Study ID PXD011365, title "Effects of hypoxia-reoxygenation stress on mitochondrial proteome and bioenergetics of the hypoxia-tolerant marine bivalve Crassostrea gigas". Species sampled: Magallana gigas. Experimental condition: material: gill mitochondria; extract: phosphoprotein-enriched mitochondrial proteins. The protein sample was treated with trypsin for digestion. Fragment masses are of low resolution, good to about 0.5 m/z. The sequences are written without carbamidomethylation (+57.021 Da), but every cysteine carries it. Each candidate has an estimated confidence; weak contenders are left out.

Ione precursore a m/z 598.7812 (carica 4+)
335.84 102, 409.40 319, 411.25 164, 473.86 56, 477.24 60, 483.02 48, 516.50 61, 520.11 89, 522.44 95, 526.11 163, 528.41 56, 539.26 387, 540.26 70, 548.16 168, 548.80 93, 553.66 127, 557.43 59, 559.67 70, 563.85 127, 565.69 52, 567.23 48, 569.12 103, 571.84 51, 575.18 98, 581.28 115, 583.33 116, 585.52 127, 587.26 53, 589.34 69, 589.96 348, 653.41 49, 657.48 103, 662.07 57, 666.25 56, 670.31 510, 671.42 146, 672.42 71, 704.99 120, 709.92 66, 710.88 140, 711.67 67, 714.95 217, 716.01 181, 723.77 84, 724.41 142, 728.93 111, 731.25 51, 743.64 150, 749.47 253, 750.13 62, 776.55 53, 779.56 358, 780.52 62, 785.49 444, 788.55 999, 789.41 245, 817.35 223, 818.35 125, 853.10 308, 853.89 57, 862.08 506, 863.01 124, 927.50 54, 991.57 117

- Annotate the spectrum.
  y3	411.25
y4	539.26
y5	670.31
y5(2+)	335.84
y6	817.35
y6(2+)	409.40
y7(2+)	473.86
b10(2+)	557.43
b12(2+)	666.25
b13(2+)	723.77
b14(2+)	788.55
b14(3+)	526.11
b15(2+)	862.08
b15(3+)	575.18
b16(2+)	927.50
b17(2+)	991.57
b5-H2O	583.33
b12-H2O(2+)	657.48
b13-H2O(2+)	714.95
b14-H2O(2+)	779.56
b15-H2O(2+)	853.10
y4+i	540.26
y5+i	671.42
y6+i	818.35

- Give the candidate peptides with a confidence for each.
  ELDKDGDKLVSMDEFMQYTK, 99%

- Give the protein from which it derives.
  EF-hand domain-containing protein (A0A8W8N8A7), residues 290 to 309; the same sequence is also encoded elsewhere (other genes: 2).